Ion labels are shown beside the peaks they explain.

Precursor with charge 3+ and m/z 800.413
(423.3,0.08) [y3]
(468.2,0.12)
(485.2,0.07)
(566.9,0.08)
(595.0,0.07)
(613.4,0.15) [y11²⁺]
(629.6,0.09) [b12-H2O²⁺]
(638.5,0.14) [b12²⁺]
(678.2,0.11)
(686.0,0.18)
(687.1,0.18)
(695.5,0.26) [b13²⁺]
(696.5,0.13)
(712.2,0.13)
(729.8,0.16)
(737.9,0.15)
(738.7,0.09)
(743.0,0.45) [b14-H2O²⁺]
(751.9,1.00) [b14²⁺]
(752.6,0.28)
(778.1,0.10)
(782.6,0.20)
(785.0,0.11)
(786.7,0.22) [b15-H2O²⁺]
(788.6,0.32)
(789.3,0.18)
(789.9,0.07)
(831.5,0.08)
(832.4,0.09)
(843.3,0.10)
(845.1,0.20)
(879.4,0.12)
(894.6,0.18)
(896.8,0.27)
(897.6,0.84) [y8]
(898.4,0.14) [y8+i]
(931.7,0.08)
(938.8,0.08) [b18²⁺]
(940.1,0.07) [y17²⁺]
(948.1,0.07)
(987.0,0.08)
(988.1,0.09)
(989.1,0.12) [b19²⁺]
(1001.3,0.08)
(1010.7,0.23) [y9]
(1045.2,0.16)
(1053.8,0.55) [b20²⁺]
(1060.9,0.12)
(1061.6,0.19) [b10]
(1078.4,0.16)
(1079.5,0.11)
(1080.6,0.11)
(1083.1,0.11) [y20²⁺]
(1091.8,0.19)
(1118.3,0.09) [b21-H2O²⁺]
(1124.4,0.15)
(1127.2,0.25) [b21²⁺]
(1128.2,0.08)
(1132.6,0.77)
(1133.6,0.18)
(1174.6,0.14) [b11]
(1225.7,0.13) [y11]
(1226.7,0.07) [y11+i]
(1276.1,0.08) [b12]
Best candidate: SFANTALKDLITNISNGDTEFK
Est. probability: 99%
Bond coverage: 11 of 21
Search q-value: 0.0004

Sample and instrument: The study covers Acetobacterium wieringae and Anaerotignum neopropionicum DSM 3847. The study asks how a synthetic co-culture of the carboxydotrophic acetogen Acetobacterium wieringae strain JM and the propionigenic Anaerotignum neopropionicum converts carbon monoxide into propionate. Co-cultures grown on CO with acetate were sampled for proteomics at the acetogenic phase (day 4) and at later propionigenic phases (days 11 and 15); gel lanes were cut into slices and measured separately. Conditions of this sample: strain: Acetobacterium wieringae strain JM + Anaerotignum neopropionicum DSM 3847; material: cell pellet; treatment: carbon monoxide with 20 mM acetate; medium: basal medium with 1 mM formate, 0.1 g/L yeast extract, 20 mM acetate, CO/N2/CO2 (50:30:20) headspace; time: day 4; extract: SDS lysate, in-gel trypsin digest; fraction: gel slice 2. Protease: trypsin. Note that the data were acquired on LTQ Orbitrap with CID fragmentation. Low-resolution MS/MS; allow 0.5 m/z on fragment masses.